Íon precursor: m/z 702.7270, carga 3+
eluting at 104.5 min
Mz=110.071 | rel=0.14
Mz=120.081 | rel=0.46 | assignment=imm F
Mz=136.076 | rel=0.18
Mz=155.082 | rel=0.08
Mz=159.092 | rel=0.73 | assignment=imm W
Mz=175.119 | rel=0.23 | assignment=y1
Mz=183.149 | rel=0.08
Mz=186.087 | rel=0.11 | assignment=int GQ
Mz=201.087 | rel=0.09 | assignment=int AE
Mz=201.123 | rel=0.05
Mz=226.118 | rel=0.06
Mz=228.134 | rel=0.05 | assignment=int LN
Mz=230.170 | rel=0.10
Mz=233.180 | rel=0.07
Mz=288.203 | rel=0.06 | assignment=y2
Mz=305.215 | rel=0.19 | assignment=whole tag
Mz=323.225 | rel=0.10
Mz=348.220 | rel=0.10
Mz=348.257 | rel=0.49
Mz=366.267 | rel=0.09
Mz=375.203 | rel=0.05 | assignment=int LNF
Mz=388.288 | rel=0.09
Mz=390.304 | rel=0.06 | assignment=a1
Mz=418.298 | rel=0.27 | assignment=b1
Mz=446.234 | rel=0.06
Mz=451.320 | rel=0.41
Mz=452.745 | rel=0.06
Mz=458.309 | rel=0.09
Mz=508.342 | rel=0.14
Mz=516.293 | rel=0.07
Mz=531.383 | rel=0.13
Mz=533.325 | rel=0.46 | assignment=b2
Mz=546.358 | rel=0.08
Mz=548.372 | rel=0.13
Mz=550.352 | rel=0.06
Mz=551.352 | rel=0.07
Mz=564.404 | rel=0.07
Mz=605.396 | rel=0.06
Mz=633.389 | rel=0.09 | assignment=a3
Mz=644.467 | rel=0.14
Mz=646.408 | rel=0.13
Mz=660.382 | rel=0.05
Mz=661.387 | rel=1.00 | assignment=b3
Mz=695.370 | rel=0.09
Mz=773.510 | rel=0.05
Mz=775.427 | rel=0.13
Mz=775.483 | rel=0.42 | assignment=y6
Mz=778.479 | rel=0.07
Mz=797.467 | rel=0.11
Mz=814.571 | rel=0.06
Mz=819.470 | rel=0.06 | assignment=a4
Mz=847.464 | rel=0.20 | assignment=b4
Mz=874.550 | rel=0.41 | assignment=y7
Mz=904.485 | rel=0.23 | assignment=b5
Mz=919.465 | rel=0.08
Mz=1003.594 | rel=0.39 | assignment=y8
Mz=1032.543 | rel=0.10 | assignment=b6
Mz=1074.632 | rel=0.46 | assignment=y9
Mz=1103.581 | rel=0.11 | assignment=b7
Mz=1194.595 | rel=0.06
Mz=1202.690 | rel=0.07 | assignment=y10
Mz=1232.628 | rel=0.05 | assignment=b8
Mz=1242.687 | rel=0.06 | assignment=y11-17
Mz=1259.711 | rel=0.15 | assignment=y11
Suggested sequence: [TMTpro]-LDQWGQAEVLNFLLR - 0.99
Calculated monoisotopic mass: 2105.1594 Da; Error: -0.1 ppm; Backbone bonds with an ion: 11 of 14; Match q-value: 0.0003; Taxon: Rattus norvegicus; Precursor neutral mass: 2105.159 Da; Stretches of unproven order: L10-L13

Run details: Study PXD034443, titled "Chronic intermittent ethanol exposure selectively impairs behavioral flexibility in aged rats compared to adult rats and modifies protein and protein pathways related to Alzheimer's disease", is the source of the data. Sample species: Rattus norvegicus. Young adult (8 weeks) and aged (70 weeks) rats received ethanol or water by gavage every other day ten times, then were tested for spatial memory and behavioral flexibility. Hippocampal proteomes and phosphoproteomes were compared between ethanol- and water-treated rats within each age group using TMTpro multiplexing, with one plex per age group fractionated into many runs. Recorded for this sample: material: hippocampus; time: aged (70 weeks old at start); tmt mix: ethanol gavage and water gavage rats; fraction: 15. Proteolysis: trypsin. The mass spectrometer used for acquisition was Q Exactive HF.